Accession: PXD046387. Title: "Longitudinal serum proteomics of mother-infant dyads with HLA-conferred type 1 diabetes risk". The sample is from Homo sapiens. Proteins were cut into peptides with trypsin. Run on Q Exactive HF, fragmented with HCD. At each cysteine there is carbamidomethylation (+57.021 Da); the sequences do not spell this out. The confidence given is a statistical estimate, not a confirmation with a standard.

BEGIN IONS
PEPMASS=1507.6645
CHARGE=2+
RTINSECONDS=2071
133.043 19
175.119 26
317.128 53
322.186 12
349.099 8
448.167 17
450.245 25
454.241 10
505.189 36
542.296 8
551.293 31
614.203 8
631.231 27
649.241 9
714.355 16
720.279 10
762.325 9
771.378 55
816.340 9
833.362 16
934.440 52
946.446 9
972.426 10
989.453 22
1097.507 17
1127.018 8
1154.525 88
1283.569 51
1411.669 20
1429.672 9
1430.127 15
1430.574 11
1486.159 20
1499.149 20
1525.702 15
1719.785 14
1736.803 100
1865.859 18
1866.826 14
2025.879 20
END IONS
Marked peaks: 175.119: y1 | 322.186: y2 | 450.245: y4 | 551.293: y5 | 714.355: y6 | 771.378: y7 | 934.440: y8 | 1097.507: y9 | 1154.525: y10 | 1283.569: y11 | 1411.669: y12 | 1525.702: y13 | 1736.803: y15 | 1865.859: y16 | 2025.879: y17 | 317.128: b2 | 448.167: b3 | 505.189: b4 | 649.241: b6 | 762.325: b7 | 989.453: b9 | 1719.785: y15-17 | 631.231: b6-18 | 972.426: b9-17 | 1499.149: precursor-17^2+ | 349.099: internal-CMG | 454.241: internal-PNNK | 133.043: immonium C(cam)
Top hit: (+43.01)-LCMGSGLNLCEPNNKEGYYGYTGAFR [0.90]
PTMs: carbamylation on the N-terminus; Calculated monoisotopic mass: 3013.3157 Da; Intensity explained: 85%; Cleavages seen: 20 of 25; Protein match: Serotransferrin (TF, P02787); Location: 516-541; Stretches of unproven order: L1-C2, S5-G6, N8-L9, P12-N13, G23-A24